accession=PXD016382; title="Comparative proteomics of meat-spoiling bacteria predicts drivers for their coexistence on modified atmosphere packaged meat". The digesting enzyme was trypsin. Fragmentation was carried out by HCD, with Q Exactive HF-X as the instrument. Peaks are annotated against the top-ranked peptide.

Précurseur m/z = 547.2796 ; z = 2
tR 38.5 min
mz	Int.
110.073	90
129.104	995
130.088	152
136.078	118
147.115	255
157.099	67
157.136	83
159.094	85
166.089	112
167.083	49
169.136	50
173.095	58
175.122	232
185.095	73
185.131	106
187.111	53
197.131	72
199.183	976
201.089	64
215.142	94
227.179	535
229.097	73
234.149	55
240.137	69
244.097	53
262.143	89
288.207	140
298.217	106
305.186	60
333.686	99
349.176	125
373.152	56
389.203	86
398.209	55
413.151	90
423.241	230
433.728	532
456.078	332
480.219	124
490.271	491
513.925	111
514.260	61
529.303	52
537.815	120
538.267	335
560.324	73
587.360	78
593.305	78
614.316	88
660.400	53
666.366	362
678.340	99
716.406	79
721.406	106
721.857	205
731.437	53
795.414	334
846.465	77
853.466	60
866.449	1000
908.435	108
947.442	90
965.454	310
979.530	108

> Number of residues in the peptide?
Peptide length = 9 residues.

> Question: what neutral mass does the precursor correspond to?
Take the m/z, subtract 1.00728, multiply what remains by 2, and you get 1092.545 Da.

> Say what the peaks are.
y1-H2O 129.104, y1-NH3 130.088, y1 147.115, W immonium 159.094, y2 262.143, y3 349.176, y4 480.219, y5 593.305, y7 908.435, b8 947.442, y8 965.454

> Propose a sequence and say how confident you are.
KGWEIMSDK - 0.99

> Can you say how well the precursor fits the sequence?
From the calculated m/z, 547.2710, an error of +15.8 ppm follows.

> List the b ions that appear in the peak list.
b8.

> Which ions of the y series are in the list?
y1, y2, y3, y4, y5, y7 and y8.